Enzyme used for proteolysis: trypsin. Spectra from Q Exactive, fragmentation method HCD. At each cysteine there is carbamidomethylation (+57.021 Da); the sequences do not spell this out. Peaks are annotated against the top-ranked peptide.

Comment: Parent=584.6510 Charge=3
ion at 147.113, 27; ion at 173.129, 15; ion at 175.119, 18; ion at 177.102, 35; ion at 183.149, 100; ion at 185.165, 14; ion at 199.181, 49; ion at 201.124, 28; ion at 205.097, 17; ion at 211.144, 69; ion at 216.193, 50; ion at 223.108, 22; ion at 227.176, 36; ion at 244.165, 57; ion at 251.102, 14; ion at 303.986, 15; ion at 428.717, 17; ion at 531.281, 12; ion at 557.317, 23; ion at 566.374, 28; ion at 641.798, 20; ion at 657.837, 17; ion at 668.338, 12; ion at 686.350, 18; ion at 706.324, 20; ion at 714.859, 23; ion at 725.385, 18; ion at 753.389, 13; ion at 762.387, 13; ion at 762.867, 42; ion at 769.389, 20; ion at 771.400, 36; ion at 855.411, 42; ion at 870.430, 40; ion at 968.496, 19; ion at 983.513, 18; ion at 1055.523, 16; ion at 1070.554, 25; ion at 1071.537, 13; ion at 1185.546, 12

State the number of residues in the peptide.
17 amino acid residues.

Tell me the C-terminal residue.
Lysine, K.

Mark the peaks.
147.113 → y(1)
244.165 → y(2)
531.281 → y(5)
668.338 → y(6)
769.389 → y(7)
870.430 → y(8)
983.513 → y(9)
1070.554 → y(10)
657.837 → y(12)²⁺
686.350 → y(13)²⁺
714.859 → y(14)²⁺
771.400 → y(15)²⁺
211.144 → b(2)
762.387 → y(15)-H2O²⁺
183.149 → a(2)
173.129 → int. SL-CO
199.181 → int. LL-CO
201.124 → int. SL
227.176 → int. LL

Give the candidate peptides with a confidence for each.
PLLGGPFSLTTHTGEPK 99%

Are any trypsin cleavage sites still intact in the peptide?
Count: 0.

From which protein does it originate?
Protein SCO1 homolog, mitochondrial (SCO1, A1A4J8), residues 138 to 154.